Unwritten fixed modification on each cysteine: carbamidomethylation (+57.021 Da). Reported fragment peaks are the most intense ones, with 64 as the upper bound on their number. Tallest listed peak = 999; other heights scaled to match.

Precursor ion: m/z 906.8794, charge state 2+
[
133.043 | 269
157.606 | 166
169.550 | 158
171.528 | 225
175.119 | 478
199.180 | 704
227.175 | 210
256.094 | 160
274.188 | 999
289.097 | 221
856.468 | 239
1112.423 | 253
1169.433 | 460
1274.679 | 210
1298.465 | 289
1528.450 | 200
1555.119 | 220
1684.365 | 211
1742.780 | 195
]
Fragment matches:
- imm C(cam), 133.043
- y1+, 175.119
- a2+, 199.180
- b2+, 227.175
- y2+, 274.188
- int(AGC), 289.097
- y8+, 1112.423
- y9+, 1169.433
- y10+, 1298.465
Best match: LLAGCEGGCCCWDVR, 90%
Mods: only the fixed ones
Formula: C72H113N23O24S4
Calculated mass: 1811.7212 Da
Precursor mass error: +12.7 ppm
Cleavages seen: 6 of 14
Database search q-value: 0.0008
From protein: Leucine-rich repeat and WD repeat-containing protein 1 (LRWD1, Q9UFC0)
Protein positions: 459-473
Protein's organism: Homo sapiens

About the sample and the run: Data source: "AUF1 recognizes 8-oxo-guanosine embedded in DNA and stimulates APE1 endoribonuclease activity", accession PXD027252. The material is from Homo sapiens. Peptides were generated by digestion with trypsin. Mass spectrometer Q Exactive, fragmentation HCD.